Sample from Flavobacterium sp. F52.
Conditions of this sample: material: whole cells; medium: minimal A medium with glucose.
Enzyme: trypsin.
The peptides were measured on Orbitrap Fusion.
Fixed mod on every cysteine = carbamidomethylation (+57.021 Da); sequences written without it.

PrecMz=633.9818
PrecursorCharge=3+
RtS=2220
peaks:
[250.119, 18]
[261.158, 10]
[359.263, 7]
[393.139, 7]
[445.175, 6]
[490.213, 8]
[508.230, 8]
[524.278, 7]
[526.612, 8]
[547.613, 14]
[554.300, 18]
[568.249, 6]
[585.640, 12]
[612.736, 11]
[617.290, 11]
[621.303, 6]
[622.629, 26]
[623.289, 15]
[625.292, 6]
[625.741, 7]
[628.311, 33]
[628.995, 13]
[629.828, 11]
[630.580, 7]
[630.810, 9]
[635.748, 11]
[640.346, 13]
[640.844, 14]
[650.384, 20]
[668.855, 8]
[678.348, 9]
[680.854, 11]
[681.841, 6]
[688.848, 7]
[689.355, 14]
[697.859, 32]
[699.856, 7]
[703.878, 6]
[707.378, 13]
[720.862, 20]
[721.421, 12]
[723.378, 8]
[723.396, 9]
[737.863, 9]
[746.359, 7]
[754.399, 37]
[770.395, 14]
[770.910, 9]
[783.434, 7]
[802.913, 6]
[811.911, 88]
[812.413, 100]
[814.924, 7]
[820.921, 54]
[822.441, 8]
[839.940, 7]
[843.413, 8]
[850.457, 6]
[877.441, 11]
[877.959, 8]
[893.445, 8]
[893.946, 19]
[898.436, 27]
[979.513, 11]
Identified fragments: 250.119 -> a2; 359.263 -> y3; 393.139 -> b3; 554.300 -> y9^2+; 628.311 -> precursor-NH3^3+; 640.346 -> y11^2+; 640.844 -> y11^2+ M+1; 650.384 -> y5; 688.848 -> y12-H2O^2+; 697.859 -> y12^2+; 721.421 -> y6; 754.399 -> y13^2+; 802.913 -> y14-H2O^2+; 811.911 -> y14^2+; 812.413 -> y14^2+ M+1; 850.457 -> y7; 893.445 -> y15^2+; 979.513 -> y8
Peptide: NYDLDTAKEEAYQLVK (0.99)
Chemical formula: C84H130N20O30
Mass error: -1.4 ppm
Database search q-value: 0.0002
Neutral mass: 1898.924 Da
Order taken from the database: T6-A7, Y12-Q13, L14-K16